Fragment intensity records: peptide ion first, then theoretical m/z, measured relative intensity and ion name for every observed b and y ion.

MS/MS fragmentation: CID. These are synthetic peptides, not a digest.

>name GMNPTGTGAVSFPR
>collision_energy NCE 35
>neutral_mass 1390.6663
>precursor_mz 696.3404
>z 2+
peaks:
272.172   182 (y2),
303.112   92 (b3),
400.165   16 (b4),
419.240   268 (y3),
446.238   1 (y9++),
496.762   11 (y10++),
501.213   48 (b5),
506.272   375 (y4),
545.288   1000 (y11++),
558.234   75 (b6),
602.309   984 (y12++),
605.341   158 (y5),
659.282   109 (b7),
667.830   40 (y13++),
676.378   87 (y6),
716.303   26 (b8),
733.399   395 (y7),
787.340   90 (b9),
834.447   133 (y8),
886.409   178 (b10),
891.468   206 (y9),
973.441   185 (b11),
992.516   76 (y10),
1089.569   652 (y11),
1120.509   154 (b12),
1203.612   37 (y12),
1217.562   11 (b13)
//

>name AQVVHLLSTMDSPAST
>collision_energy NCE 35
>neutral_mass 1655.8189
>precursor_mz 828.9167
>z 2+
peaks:
278.135   4 (y3),
299.171   19 (b3),
375.187   472 (y4),
398.240   17 (b4),
462.219   222 (y5),
535.299   46 (b5),
577.246   152 (y6),
598.311   8 (b11++),
630.300   6 (y12++),
648.383   142 (b6),
690.353   208 (b13++),
708.287   590 (y7),
725.872   827 (b14++),
729.369   76 (y14++),
761.467   875 (b7),
769.388   985 (b15++),
793.398   77 (y15++),
809.335   241 (y8),
848.499   271 (b8),
896.367   561 (y9),
949.547   228 (b9),
1009.451   80 (y10),
1080.587   225 (b10),
1122.535   44 (y11),
1195.614   427 (b11),
1259.594   85 (y12),
1282.646   1000 (b12),
1358.662   39 (y13),
1450.736   64 (b14),
1457.730   18 (y14),
1537.768   3 (b15)
//

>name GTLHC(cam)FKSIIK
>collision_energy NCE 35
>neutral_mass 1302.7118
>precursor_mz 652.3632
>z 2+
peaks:
260.197   103 (y2),
272.160   32 (b3),
285.129   22 (b5++),
368.242   43 (y6++),
373.281   86 (y3),
409.219   88 (b4),
448.257   37 (y7++),
460.313   130 (y4),
466.226   75 (b8++),
516.787   233 (y8++),
569.250   105 (b5),
573.329   135 (y9++),
579.310   243 (b10++),
588.408   209 (y5),
623.852   1000 (y10++),
716.318   100 (b6),
735.476   85 (y6),
844.413   101 (b7),
895.507   235 (y7),
931.445   54 (b8),
1032.566   122 (y8),
1044.530   108 (b9),
1145.650   27 (y9),
1157.614   226 (b10),
1246.698   4 (y10)
//

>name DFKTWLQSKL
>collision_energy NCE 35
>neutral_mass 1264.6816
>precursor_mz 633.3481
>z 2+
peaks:
260.197   57 (y2),
263.103   12 (b2),
347.229   77 (y3),
387.729   1 (y6++),
391.198   39 (b3),
396.208   3 (b6++),
438.253   1 (y7++),
475.287   86 (y4),
492.245   106 (b4),
502.300   297 (y8++),
503.753   45 (b8++),
567.801   73 (b9++),
575.835   1000 (y9++),
588.372   125 (y5),
678.325   57 (b5),
774.451   196 (y6),
791.409   156 (b6),
875.499   368 (y7),
919.467   115 (b7),
1003.594   46 (y8),
1006.499   75 (b8),
1134.594   29 (b9)
//

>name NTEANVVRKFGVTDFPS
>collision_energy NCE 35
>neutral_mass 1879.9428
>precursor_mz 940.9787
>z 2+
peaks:
345.140   6 (b3),
350.171   69 (y3),
416.178   11 (b4),
465.198   8 (y4),
499.253   8 (y9++),
506.780   4 (b9++),
530.221   32 (b5),
566.246   58 (y5),
577.304   26 (y10++),
580.315   28 (b10++),
626.838   11 (y11++),
629.289   66 (b6),
658.359   21 (b12++),
665.314   22 (y6),
676.372   5 (y12++),
722.336   110 (y7),
728.357   54 (b7),
733.394   36 (y13++),
766.397   760 (b14++),
768.912   130 (y14++),
833.433   11 (y15++),
839.931   250 (b15++),
869.404   66 (y8),
884.458   1000 (b8),
888.457   86 (b16++),
997.499   40 (y9),
1012.553   165 (b9),
1153.600   49 (y10),
1159.622   143 (b10),
1216.643   14 (b11),
1252.668   55 (y11),
1315.712   239 (b12),
1351.737   17 (y12),
1416.759   8 (b13),
1465.780   11 (y13),
1531.786   154 (b14),
1536.817   16 (y14),
1665.859   2 (y15),
1678.855   82 (b15)
//

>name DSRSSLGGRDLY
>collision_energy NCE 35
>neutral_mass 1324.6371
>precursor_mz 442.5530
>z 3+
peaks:
180.087   3 (b3++),
182.081   225 (y1),
203.066   6 (b2),
223.603   2 (b4++),
267.119   18 (b5++),
295.165   14 (y2),
312.161   22 (y5++),
323.661   433 (b6++),
340.672   517 (y6++),
352.172   165 (b7++),
359.167   20 (b3),
380.683   13 (b8++),
397.214   130 (y7++),
410.192   14 (y3),
446.199   6 (b4),
458.733   31 (b9++),
484.246   3 (y9++),
516.247   59 (b10++),
533.231   126 (b5),
562.296   50 (y10++),
566.293   14 (y4),
572.789   1000 (b11++),
605.812   9 (y11++),
623.315   160 (y5),
646.315   274 (b6),
680.336   701 (y6),
703.337   19 (b7),
793.420   11 (y7)
//